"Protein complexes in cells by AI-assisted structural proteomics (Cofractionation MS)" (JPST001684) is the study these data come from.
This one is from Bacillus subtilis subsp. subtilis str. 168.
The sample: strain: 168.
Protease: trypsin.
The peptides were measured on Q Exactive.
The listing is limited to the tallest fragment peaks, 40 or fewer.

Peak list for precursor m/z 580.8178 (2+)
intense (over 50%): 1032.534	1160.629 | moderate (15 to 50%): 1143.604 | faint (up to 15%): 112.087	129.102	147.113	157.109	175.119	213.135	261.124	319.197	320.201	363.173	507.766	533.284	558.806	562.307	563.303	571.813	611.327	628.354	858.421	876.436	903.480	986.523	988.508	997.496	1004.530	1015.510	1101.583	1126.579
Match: RTFQPNNRK [probable, 90%]
Mods: none; Chemical formula: C49H81N19O14; Theoretical neutral mass: 1159.6210 Da; Mass error: +0.0 ppm; Backbone bonds with an ion: 5 of 8; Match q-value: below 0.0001; Protein match: Large ribosomal subunit protein bL34 (rpmH, P05647); Protein positions: 3-11; Organism: Bacillus subtilis
Peak annotations: 112.09 immonium R-NH3 | 129.10 y1-H2O | 147.11 y1 | 507.77 b8^2 | 533.28 b4 | 571.81 precursor-H2O^2 | 611.33 y5-NH3 | 628.35 y5 | 858.42 b7 | 903.48 y7 | 986.52 y8-H2O | 997.50 b8-NH3 | 1004.53 y8 | 1160.63 precursor